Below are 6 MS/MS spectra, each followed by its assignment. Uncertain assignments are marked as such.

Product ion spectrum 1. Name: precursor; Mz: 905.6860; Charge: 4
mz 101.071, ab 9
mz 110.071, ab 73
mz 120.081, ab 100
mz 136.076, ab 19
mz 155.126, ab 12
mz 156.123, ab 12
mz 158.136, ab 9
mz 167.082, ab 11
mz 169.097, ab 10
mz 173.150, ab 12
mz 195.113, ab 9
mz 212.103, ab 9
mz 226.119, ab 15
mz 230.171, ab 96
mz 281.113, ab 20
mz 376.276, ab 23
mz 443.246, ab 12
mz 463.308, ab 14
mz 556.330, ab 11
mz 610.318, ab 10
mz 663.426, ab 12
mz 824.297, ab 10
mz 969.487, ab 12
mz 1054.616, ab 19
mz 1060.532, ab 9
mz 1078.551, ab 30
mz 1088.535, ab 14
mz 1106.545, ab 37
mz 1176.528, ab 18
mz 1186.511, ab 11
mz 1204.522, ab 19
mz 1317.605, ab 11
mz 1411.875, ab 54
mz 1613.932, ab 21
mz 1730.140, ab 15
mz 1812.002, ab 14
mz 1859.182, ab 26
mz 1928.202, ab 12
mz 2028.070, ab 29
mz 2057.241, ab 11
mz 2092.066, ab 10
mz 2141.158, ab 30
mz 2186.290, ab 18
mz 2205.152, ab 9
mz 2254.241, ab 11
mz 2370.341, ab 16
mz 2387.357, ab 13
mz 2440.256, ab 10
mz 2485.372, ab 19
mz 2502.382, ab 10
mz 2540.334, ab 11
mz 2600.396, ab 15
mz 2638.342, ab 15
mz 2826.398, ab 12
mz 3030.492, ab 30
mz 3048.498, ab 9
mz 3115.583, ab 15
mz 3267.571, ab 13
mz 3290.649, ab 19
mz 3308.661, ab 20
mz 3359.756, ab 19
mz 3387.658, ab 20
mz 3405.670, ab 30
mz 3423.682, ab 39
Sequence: [TMT6plex]-SGS[Phospho]LES[Phospho]QSHLLSEM[Oxidation]DSDK[TMT6plex]PFFSLSK[TMT6plex] (45%); or [TMT6plex]-SGS[Phospho]LESQS[Phospho]HLLSEM[Oxidation]DSDK[TMT6plex]PFFSLSK[TMT6plex] (20%); or [TMT6plex]-S[Phospho]GSLES[Phospho]QSHLLSEM[Oxidation]DSDK[TMT6plex]PFFSLSK[TMT6plex] (15%); or [TMT6plex]-S[Phospho]GSLESQS[Phospho]HLLSEM[Oxidation]DSDK[TMT6plex]PFFSLSK[TMT6plex] (5%); or anything else (15%)
Fragment ions for the first candidate:
ion	m/z
Imm-Q	101.071
Imm-H	110.071
Imm-F	120.081
tag ion	230.171
y1	376.276
b3-H3PO4	443.246
y2	463.308
b4-H3PO4	556.330
y4	663.426
y7	1054.616
b9-H3PO4	1204.522
b10-H3PO4	1317.605
y8	1411.875
y10	1613.932
y12-CH4SO	1812.002
y14-CH4SO	2028.070
y14	2092.066
y15-CH4SO	2141.158
y15	2205.152
y16-CH4SO	2254.241

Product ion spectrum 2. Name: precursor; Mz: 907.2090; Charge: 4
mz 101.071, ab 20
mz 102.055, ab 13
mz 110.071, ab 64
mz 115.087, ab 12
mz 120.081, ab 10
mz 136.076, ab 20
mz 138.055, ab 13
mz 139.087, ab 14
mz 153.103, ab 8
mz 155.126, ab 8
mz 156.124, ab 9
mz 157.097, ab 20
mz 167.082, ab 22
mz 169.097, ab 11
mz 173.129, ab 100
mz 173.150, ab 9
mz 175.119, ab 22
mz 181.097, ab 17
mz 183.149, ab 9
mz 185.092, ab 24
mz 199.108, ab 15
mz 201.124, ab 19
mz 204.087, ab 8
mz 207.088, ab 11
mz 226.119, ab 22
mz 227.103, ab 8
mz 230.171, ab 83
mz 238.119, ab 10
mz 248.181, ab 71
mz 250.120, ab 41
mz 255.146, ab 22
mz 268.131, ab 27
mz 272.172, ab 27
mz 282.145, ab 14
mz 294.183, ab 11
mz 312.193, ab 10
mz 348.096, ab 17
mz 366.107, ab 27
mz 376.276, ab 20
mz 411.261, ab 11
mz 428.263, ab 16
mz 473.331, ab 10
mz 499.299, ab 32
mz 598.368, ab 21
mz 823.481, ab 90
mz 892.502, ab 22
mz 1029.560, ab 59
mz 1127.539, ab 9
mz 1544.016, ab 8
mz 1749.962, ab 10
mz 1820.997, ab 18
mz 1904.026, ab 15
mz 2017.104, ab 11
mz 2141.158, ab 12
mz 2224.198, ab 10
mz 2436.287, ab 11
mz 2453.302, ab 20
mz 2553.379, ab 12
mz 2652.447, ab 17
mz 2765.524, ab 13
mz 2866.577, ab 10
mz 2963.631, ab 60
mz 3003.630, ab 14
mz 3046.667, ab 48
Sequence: [TMT6plex]-TVPST[Phospho]PTLVVPHRTDGFAEAIHS[Phospho]PQVAGVPR (50%); or [TMT6plex]-TVPS[Phospho]TPTLVVPHRTDGFAEAIHS[Phospho]PQVAGVPR (20%); or [TMT6plex]-T[Phospho]VPSTPTLVVPHRTDGFAEAIHS[Phospho]PQVAGVPR (15%); or anything else (15%)
Fragment ions for the first candidate:
ion	m/z
Imm-Q	101.071
Imm-E	102.055
Imm-H	110.071
Imm-F	120.081
y1	175.119
tag ion	230.171
y2-NH3	255.146
y2	272.172
int PTL-H2O	294.183
int PTL	312.193
int PST[Phospho]-H2O	348.096
int PST[Phospho]	366.107
int PTLV	411.261
y4	428.263
y5	499.299
y6	598.368
y8	823.481
y9-H3PO4	892.502
y10-H3PO4	1029.560
y10	1127.539
b17-H3PO4	2017.104

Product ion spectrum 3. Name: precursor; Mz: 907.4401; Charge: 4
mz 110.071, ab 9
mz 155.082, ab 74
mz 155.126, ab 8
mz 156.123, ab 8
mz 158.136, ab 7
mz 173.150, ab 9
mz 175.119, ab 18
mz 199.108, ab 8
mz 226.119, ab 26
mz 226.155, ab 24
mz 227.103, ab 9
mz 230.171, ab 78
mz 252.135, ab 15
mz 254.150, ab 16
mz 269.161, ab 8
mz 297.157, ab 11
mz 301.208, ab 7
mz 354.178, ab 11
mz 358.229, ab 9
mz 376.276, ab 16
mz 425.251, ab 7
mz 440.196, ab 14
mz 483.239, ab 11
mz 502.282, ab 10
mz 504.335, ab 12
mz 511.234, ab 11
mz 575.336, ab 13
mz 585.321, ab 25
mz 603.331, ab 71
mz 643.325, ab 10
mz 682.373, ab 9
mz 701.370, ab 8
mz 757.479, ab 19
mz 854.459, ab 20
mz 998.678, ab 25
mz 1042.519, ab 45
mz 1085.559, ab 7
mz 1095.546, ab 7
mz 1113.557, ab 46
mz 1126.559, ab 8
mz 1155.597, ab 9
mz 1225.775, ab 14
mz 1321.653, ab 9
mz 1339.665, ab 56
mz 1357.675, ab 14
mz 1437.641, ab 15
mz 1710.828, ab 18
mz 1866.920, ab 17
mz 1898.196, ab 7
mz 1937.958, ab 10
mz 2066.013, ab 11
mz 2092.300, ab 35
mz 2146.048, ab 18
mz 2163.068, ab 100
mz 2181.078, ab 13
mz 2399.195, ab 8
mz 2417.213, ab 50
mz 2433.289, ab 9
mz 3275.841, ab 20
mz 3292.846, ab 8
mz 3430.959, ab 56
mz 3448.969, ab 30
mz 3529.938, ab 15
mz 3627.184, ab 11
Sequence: [TMT6plex]-QSGTPPGMGAPGVPGAAGVGGAGGREPSTAS[Phospho]GGGQLNR (55%); or [TMT6plex]-QSGTPPGMGAPGVPGAAGVGGAGGREPS[Phospho]TASGGGQLNR (15%); or [TMT6plex]-QSGTPPGMGAPGVPGAAGVGGAGGREPST[Phospho]ASGGGQLNR (15%)
Fragment ions for the first candidate:
ion	m/z
y1	175.119
int GAP	226.119
tag ion	230.171
int PPG	252.135
int PGV	254.150
int PGAA	297.157
int PGAAG	354.178
b1	358.229
int PPGMG	440.196
b3	502.282
int PPGMGA	511.234
a4	575.336
b4-H2O	585.321
b4	603.331
b5-H2O	682.373
y7	701.370
b7	854.459
b9	1042.519
a10	1085.559
b10-H2O	1095.546
b10	1113.557
y12-H3PO4	1126.559
y19-H3PO4	1710.828
y21-H3PO4	1866.920
y22-H3PO4	1937.958
y24-H3PO4	2066.013
y25-H3PO4	2163.068

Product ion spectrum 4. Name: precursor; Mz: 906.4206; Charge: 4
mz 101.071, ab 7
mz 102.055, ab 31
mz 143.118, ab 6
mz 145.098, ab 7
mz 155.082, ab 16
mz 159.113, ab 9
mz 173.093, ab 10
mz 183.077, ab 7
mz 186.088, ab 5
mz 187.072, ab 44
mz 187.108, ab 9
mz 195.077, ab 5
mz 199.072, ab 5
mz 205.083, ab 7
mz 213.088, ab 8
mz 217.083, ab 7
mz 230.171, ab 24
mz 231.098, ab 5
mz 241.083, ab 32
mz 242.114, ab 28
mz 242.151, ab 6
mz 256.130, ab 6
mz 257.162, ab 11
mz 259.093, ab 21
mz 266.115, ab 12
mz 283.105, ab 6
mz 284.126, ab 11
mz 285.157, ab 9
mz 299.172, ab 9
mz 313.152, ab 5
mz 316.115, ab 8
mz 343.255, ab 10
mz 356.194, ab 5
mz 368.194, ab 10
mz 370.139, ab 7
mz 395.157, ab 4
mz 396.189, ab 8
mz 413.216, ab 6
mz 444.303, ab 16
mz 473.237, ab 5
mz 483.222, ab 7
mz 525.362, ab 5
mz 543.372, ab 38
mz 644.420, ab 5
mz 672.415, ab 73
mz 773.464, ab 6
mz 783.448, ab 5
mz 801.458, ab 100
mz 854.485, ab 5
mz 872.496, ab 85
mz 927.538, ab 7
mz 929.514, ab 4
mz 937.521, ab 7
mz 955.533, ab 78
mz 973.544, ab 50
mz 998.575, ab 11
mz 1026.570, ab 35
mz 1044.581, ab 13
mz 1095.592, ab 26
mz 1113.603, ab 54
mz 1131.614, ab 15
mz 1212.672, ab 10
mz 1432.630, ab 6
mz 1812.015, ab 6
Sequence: [TMT6plex]-LTVEEATASVS[Phospho]EGGGLQGITM[Oxidation]K[TMT6plex]DSDEEEEG (45%); or [TMT6plex]-LTVEEATASVSEGGGLQGITM[Oxidation]K[TMT6plex]DS[Phospho]DEEEEG (25%); or [TMT6plex]-LTVEEATASVSEGGGLQGIT[Phospho]M[Oxidation]K[TMT6plex]DSDEEEEG (15%)
Fragment ions for the first candidate:
ion	m/z
Imm-Q	101.071
Imm-E	102.055
int AT-CO	145.098
int AT-H2O	155.082
int SV-CO	159.113
int AT	173.093
int QG	186.088
y2-H2O	187.072
int SV	187.108
y2	205.083
tag ion	230.171
int EE-CO	231.098
int EE-H2O	241.083
int LQ	242.151
int EE	259.093
int GGGL	285.157
int GLQ	299.172
y3-H2O	316.115
b1	343.255
int GGLQ	356.194
b2	444.303
b3-H2O	525.362
b3	543.372
a4	644.420
b4	672.415
a5	773.464
b5-H2O	783.448
b5	801.458
b6-H2O	854.485
b6	872.496
b7-H2O	955.533
b7	973.544
b8-H2O	1026.570
b8	1044.581
b9-H2O	1113.603
b9	1131.614
b10-H2O	1212.672

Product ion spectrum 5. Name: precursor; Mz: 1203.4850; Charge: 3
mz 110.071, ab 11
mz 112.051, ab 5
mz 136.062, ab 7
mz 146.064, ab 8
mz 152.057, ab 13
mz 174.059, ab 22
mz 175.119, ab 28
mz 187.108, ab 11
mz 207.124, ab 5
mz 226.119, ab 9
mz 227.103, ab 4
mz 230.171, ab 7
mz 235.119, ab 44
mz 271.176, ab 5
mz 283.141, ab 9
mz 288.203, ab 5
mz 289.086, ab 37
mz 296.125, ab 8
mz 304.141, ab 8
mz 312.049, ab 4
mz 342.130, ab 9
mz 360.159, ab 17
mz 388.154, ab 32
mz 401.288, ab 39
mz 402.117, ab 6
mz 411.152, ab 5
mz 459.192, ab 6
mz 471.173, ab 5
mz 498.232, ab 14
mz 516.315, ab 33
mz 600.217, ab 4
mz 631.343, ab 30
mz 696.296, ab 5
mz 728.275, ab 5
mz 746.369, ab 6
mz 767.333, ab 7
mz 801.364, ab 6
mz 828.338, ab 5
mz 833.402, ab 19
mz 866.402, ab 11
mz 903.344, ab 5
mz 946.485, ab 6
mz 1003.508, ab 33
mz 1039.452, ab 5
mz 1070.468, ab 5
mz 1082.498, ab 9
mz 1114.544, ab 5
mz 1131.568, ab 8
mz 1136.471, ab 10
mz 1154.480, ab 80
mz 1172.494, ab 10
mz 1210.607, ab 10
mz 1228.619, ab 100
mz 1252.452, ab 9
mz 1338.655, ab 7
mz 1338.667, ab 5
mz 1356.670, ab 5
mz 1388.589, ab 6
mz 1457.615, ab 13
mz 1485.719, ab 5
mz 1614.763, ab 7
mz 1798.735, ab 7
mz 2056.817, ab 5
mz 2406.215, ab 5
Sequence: [Acetyl]-MDVAES[Phospho]PERDPHS[Phospho]PEDEEQPQGLSDDDILR (99%)
Fragment ions:
ion	m/z
Imm-H	110.071
a1	146.064
b1	174.059
y1	175.119
int PH-CO	207.124
int QP	226.119
int PE	227.103
int PH	235.119
y2-NH3	271.176
int PQG	283.141
y2	288.203
b2	289.086
int PED	342.130
a3	360.159
b3	388.154
y3	401.288
int PHS[Phospho]	402.117
b4	459.192
int PEDE	471.173
int PERD	498.232
y4	516.315
int PEDEE	600.217
y5	631.343
int PEDEEQ	728.275
y6	746.369
y7	833.402
y8	946.485
y9	1003.508
b9-H3PO4	1039.452
y10-NH3	1114.544
y10	1131.568
b10-H3PO4	1154.480
y11-H2O	1210.607
y11	1228.619
b10	1252.452
y12-H2O	1338.667
y12	1356.670
b12-H3PO4	1388.589
y13	1485.719
y14	1614.763

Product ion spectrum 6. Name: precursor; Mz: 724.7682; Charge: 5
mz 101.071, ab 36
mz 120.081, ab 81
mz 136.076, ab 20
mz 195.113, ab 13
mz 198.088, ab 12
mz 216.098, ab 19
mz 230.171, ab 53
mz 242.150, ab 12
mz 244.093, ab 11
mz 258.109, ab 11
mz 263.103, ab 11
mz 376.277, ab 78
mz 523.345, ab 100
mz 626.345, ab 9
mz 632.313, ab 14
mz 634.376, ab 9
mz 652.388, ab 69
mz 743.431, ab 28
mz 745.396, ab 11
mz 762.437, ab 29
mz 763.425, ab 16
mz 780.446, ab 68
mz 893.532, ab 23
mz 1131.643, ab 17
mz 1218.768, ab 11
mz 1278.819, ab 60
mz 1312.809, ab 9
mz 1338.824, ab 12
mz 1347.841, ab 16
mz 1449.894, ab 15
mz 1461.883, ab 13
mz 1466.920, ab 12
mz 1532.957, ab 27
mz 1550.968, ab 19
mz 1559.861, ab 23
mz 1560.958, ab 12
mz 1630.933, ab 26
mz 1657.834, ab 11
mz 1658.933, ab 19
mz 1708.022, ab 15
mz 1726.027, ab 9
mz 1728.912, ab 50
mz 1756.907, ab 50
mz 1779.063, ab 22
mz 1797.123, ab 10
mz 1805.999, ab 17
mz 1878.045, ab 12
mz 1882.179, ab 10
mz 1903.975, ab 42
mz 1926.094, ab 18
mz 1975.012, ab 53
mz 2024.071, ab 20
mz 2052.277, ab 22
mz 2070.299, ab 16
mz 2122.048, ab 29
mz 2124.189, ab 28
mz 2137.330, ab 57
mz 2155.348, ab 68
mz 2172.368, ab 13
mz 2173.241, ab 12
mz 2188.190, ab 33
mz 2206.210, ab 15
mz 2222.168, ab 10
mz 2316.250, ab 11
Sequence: [TMT6plex]-K[TMT6plex]RPQRAT[Phospho]S[Phospho]NVFAM[Oxidation]FDQSQIQEFK[TMT6plex] (99%)
Fragment ions:
ion	m/z
Imm-Q	101.071
Imm-F	120.081
int QS-H2O	198.088
int QS	216.098
tag ion	230.171
int QI	242.150
int DQ	244.093
int QE	258.109
int FD	263.103
y1	376.277
y2	523.345
y3-H2O	634.376
y3	652.388
y4-H2O	762.437
y4-NH3	763.425
y4	780.446
y5	893.532
b7-H3PO4	1278.819
b9-H3PO4	1559.861
b9	1657.834
b10-H3PO4	1658.933
a10	1728.912
b10	1756.907
b11-H3PO4	1805.999
b11	1903.975
b12	1975.012
b13-H3PO4	2024.071
b13	2122.048

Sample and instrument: The sample comes from Homo sapiens. Sample conditions: strain: iPSC line with NKX2-1 GFP and SFTPC tdTomato reporters; material: iPSC-derived alveolar epithelial type 2 cells; genotype: doxycycline-inducible KRAS G12D in AAVS1; extract: phosphopeptide enrichment; tmt mix: doxycycline vs vehicle. Digestion of the proteins employed trypsin. For these measurements the instrument was Q Exactive HF-X. Processing: isotope clusters collapsed and converted to charge 1; other peaks left as measured.